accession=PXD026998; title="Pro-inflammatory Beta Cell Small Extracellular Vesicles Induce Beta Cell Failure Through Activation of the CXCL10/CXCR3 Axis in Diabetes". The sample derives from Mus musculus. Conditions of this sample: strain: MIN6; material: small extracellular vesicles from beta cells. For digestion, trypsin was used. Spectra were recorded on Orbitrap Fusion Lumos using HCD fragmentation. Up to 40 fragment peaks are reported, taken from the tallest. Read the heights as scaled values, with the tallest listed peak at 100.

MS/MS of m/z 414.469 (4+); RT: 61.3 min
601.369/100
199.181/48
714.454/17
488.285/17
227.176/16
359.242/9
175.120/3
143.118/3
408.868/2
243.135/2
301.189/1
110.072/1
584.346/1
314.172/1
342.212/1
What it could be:
- GIFLHLSNQHEFGR (60%)
- other (40%)
Precursor neutral mass: 1653.847 Da
Interpreted peaks: 110.072 (Imm-H), 143.118 (a2), 175.120 (y1), 408.868 (y10(3+))